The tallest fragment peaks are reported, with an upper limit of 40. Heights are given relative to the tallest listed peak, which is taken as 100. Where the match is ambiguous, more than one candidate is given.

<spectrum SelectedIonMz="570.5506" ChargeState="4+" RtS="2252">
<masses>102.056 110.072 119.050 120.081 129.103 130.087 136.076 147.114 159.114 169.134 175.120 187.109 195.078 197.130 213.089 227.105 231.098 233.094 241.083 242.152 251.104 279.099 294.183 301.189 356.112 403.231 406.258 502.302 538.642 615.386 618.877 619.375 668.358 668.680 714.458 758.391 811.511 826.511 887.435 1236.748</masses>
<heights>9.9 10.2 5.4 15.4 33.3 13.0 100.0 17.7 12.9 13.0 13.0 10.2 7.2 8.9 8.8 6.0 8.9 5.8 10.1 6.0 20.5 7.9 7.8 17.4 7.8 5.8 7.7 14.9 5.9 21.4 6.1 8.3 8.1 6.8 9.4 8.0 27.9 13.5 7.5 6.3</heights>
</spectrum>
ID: EEDYLQQHPEAKPVIVIDR (prob. 0.90)
Modifications: none
Precursor mass error: +6.1 ppm
Bond coverage: 7 of 18
Protein match: Mitochondrial escape protein 2 (YME2, P32843)
Protein positions: 505-523
Organism: Saccharomyces cerevisiae
Precursor neutral mass: 2278.173 Da
Order not fixed by the main ion series: E1-H8, P9-K12, I17-D18
Annotated peaks: 102.06 is a1; 110.07 is immonium H; 136.08 is immonium Y; 169.13 is int PV-CO; 175.12 is y1; 197.13 is int PV; 227.11 is int PE; 231.10 is a2; 241.08 is b2-H2O; 242.15 is int LQ; 251.10 is int DY-CO; 279.10 is int DY; 356.11 is b3-H2O; 403.23 is y3; 406.26 is y7++; 502.30 is y4; 615.39 is y5; 618.88 is y11++; 619.38 is y11++ 13C; 714.46 is y6; 811.51 is y7; 1236.75 is y11

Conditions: The specimen is from Saccharomyces cerevisiae. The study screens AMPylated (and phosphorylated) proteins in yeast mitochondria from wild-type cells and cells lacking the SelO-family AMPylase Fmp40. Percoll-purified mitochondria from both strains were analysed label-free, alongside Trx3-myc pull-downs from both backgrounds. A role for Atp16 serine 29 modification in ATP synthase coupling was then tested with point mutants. Sample conditions: material: mitochondria; genotype: wild type; method: Orbitrap Exploris 480, DDA positive mode. Proteolytic enzyme: trypsin. Dissociation method: HCD.